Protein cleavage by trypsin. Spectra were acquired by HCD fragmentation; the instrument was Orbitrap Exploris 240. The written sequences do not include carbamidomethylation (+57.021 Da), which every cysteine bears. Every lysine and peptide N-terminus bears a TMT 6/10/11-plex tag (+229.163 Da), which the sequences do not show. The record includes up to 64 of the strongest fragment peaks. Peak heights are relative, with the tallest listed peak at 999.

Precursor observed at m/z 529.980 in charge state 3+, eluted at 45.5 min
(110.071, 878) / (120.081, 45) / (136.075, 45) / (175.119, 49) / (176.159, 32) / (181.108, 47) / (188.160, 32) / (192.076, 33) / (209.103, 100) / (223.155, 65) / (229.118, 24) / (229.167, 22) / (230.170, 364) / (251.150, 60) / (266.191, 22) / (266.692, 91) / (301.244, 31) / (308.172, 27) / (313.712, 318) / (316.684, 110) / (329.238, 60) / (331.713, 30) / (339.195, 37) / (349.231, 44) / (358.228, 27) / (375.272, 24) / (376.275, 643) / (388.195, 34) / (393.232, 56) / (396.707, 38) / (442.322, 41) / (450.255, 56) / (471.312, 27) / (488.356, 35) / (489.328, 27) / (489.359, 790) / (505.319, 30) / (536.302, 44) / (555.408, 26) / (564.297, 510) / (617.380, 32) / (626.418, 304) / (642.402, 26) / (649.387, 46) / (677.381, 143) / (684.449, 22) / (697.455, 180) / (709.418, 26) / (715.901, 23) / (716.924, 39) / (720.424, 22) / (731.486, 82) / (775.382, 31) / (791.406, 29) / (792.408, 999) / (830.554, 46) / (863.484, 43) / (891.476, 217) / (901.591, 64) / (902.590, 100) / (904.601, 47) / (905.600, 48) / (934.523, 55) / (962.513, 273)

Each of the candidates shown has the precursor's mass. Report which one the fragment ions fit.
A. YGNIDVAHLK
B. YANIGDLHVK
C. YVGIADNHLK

The answer is A, YGNIDVAHLK. For the b and y ions, the match counts are 13 for A, 2 for B and 6 for C.

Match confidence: very strong
Fragment matches: 376.28 is y1 +K, 489.36 is y2 +L, 626.42 is y3 +H, 313.71 is y3(2+), 697.46 is y4 +A, 349.23 is y4(2+), 393.23 is b1 +Y, 450.26 is b2 +G, 564.30 is b3 +N, 677.38 is b4 +I, 792.41 is b5 +D, 891.48 is b6 +V, 962.51 is b7 +A, 775.38 is b5-NH3, 536.30 is a3, 649.39 is a4, 863.48 is a6, 934.52 is a7, 181.11 is AH-CO internal, 209.10 is AH internal, 223.16 is HL-CO internal, 229.12 is ID internal, 251.15 is HL internal, 308.17 is VAH internal, 110.07 is imm H, 136.08 is imm Y, 230.17 is tag ion